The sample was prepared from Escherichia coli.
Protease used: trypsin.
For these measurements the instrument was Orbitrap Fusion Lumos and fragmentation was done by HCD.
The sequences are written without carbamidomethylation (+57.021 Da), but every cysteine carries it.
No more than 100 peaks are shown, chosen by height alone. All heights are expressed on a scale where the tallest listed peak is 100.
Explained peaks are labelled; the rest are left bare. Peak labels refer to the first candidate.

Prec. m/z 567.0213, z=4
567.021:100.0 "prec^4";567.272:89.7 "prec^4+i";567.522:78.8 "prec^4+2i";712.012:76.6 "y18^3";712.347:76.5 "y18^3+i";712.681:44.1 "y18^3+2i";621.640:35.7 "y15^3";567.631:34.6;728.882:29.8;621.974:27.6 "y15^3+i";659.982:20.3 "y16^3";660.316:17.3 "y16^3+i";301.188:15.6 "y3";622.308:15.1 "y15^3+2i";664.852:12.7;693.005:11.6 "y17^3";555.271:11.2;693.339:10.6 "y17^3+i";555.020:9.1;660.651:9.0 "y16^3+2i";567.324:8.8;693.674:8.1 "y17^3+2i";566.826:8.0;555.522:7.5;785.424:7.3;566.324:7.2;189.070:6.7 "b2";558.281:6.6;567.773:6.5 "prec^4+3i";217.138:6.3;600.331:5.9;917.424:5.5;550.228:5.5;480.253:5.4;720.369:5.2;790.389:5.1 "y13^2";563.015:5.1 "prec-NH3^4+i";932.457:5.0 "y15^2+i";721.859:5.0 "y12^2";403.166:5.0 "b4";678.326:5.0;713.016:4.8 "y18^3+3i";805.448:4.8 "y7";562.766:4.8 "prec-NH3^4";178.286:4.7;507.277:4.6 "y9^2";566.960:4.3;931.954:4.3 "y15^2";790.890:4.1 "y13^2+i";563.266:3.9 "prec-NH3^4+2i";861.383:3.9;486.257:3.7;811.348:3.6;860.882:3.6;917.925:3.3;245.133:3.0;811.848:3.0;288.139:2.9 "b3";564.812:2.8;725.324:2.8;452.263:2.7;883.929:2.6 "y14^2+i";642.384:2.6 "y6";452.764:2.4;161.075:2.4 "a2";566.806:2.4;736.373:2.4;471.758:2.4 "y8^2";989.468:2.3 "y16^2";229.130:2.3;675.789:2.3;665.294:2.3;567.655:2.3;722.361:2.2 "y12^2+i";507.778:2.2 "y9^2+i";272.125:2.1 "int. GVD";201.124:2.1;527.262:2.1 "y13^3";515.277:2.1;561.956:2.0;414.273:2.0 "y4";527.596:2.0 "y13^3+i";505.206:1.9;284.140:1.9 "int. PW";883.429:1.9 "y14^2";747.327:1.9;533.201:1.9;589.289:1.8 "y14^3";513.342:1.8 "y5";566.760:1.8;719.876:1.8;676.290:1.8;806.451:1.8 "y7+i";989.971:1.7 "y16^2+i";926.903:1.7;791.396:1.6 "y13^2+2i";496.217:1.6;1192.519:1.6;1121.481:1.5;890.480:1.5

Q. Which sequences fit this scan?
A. MGVDPWHNWEAHYEVLPGK
Conf.: 99%
Other possibilities: -

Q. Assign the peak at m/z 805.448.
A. The m/z 805.448 peak is y7, meaning the last 7 residues (YEVLPGK), charge 1+.